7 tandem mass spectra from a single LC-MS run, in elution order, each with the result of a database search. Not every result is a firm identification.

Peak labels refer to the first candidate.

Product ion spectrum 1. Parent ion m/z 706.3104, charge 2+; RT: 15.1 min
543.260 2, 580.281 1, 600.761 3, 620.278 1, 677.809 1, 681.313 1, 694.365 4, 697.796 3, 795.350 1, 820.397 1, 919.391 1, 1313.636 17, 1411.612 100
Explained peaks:
* 694.365 = y8
* 600.761 = y13++
* 677.809 = y15++
* 580.281 = y7-NH3
* 820.397 = y10-H3PO4
* 620.278 = b8-H3PO4
* 697.796 = p-NH3++
* 1411.612 = p
Putative IDs:
* GPGPGQGS[Phospho]PGGGPGPR (prob. 0.90)
Modified residues: phosphorylation on S8 | Monoisotopic mass: 1410.6041 Da | Precursor neutral mass: 1410.606 Da

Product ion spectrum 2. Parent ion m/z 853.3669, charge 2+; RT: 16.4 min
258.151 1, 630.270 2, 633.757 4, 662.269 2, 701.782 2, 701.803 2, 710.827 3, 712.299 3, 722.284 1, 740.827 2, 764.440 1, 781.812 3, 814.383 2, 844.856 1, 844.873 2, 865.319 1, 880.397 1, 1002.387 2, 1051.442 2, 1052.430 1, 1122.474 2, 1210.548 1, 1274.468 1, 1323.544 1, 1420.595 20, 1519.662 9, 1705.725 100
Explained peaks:
* 1051.442 = y9
* 1122.474 = y10
* 633.757 = y12++
* 1323.544 = y13
* 662.269 = y13++
* 1420.595 = y14
* 1519.662 = y15
* 701.803 = y14-H2O++
* 844.856 = p-NH3++
* 1705.725 = p
Putative IDs:
* GEVPGGSAHY[Phospho]GGPSPEK (prob. 0.80)
* GEVPGGSAHYGGPS[Phospho]PEK (prob. 0.10)
The fragments leave the site open.
Precursor neutral mass: 1704.719 Da

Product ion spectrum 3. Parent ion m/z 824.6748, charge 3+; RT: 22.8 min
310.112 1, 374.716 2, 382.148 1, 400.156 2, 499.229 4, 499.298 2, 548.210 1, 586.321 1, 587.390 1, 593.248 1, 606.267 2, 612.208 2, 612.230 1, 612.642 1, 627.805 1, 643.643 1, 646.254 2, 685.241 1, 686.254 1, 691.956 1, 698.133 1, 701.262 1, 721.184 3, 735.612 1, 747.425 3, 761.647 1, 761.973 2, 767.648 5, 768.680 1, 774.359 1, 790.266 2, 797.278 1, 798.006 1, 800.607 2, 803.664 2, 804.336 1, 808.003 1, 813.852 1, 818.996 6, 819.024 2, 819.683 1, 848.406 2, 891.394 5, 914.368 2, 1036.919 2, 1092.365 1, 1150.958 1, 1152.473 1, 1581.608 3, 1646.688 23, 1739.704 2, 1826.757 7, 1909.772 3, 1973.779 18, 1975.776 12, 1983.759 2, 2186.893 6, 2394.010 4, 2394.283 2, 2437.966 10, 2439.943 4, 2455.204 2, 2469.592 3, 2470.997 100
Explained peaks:
* 606.267 = y6
* 891.394 = y9
* 1739.704 = y15
* 1826.757 = y16
* 1973.779 = y17
* 1036.919 = y18++
* 2186.893 = y19
* 1150.958 = y20++
* 767.648 = y20+++
* 400.156 = b4
* 499.229 = b5
* 646.254 = b6
* 1581.608 = b13
* 804.336 = y14-H2O++
* 1909.772 = y17-CH4SO
* 382.148 = b4-H2O
* 818.996 = p-NH3+++
Putative IDs:
* GNNNVM[Oxidation]SNYEAY[Phospho]KPSTGAMGDR (prob. 0.55)
* GNNNVM[Oxidation]SNY[Phospho]EAYKPSTGAMGDR (prob. 0.35)
The fragments leave the site open.
Precursor neutral mass: 2471.003 Da

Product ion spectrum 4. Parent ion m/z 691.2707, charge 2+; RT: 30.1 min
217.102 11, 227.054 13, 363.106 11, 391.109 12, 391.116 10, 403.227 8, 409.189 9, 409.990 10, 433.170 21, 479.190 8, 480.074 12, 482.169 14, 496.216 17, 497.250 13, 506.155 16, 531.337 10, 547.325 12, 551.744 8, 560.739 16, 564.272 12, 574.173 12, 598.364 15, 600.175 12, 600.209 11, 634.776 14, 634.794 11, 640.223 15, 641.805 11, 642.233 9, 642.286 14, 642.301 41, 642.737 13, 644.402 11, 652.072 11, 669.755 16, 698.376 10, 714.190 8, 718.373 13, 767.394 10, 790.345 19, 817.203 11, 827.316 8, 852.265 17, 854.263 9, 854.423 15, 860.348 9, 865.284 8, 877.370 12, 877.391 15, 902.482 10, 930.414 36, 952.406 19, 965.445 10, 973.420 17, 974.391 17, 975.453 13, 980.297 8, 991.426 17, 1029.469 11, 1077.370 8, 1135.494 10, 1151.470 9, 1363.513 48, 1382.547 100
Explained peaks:
* 547.325 = y5
* 790.345 = y6
* 877.391 = y7
* 991.426 = y8
* 496.216 = y8++
* 391.109 = b2
* 860.348 = y7-NH3
* 973.420 = y8-H2O
* 974.391 = y8-NH3
* 560.739 = y9-H2O++
* 574.173 = b4-H2O
* 817.203 = b5-H2O
* 363.106 = a2
* 642.286 = p-H3PO4++
Putative IDs:
* Y[Phospho]FNSY[Phospho]TLTGR (prob. 0.90)
Modified residues: phosphorylation on Y1 and phosphorylation on Y5 | Monoisotopic mass: 1380.5152 Da | Precursor neutral mass: 1380.527 Da

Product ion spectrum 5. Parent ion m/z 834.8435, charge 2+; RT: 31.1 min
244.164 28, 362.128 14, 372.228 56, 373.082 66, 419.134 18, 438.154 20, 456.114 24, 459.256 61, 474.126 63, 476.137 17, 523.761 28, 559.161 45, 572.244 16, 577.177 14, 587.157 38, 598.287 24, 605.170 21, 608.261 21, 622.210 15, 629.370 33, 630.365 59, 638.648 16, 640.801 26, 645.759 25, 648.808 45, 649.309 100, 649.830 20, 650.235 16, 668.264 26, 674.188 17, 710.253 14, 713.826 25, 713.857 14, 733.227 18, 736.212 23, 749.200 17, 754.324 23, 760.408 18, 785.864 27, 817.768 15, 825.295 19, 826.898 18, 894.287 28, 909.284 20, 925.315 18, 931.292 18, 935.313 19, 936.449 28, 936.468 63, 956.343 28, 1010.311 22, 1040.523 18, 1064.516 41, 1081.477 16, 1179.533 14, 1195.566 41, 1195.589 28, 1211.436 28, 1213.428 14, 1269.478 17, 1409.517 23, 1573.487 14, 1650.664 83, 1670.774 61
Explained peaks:
* 244.164 = y2
* 372.228 = y3
* 459.256 = y4
* 629.370 = y6
* 936.468 = y8
* 1064.516 = y9
* 1195.566 = y10
* 598.287 = y10++
* 648.808 = y11++
* 373.082 = b2
* 474.126 = b3
* 605.170 = b4
* 733.227 = b5
* 523.761 = y9-H2O++
* 456.114 = b3-H2O
* 587.157 = b4-H2O
* 577.177 = a4
* 785.864 = p-H3PO4++
Putative IDs:
* Y[Phospho]ETMQC[Carbamidomethyl]FAVSQPK (prob. 0.99)
Modified residues: phosphorylation on Y1 and carbamidomethylation on C6 | Monoisotopic mass: 1667.6725 Da | Precursor neutral mass: 1667.672 Da

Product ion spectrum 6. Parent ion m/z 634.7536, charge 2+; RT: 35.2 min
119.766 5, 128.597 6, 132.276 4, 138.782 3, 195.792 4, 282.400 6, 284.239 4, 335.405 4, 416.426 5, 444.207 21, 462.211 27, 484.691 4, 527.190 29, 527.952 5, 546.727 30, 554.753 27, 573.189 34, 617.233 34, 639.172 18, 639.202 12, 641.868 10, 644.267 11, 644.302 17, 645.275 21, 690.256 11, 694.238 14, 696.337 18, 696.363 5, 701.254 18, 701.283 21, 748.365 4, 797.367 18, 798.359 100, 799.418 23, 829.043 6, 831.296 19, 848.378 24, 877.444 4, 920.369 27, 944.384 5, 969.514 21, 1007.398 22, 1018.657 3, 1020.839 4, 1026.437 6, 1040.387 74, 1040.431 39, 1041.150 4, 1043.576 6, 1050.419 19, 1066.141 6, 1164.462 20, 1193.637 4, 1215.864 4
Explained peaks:
* 797.367 = y6
* 1040.387 = y7
* 573.189 = b4
* 701.254 = b5
* 831.296 = b6-NH3
Putative IDs:
* DLY[Phospho]TQFMDR (prob. 0.98)
Modified residues: phosphorylation on Y3 | Monoisotopic mass: 1267.4944 Da | Precursor neutral mass: 1267.493 Da

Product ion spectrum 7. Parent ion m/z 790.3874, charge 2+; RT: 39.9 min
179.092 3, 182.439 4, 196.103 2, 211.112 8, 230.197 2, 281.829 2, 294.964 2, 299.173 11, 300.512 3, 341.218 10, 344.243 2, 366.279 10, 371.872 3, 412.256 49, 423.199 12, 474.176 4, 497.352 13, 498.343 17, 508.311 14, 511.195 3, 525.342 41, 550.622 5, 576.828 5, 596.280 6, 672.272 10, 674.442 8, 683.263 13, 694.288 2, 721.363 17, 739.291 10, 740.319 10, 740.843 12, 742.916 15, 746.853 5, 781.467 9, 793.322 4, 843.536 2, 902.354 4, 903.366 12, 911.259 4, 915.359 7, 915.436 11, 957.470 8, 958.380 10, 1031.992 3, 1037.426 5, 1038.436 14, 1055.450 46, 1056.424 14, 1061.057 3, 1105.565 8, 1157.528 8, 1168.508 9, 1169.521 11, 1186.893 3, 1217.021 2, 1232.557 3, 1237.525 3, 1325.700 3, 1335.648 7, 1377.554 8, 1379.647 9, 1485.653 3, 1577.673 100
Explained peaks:
* 672.272 = y6
* 958.380 = y9
* 1055.450 = y10
* 1168.508 = y11
* 412.256 = b4
* 525.342 = b5
* 957.470 = y10-H3PO4
* 1037.426 = y10-H2O
* 508.311 = b5-NH3
* 341.218 = LLN internal
* 1169.521 = y11 iso1
Putative IDs:
* ALLNLPGTQTS[Phospho]GEAK (prob. 0.55)
* ALLNLPGTQT[Phospho]SGEAK (prob. 0.30)
The fragments leave the site open.
Precursor neutral mass: 1578.760 Da

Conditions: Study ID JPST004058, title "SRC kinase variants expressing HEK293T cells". The sample is from Homo sapiens. The sample: strain: HEK293T; material: cell lysate; extract: TiO2 phosphopeptide enrichment. Enzyme used for proteolysis: trypsin.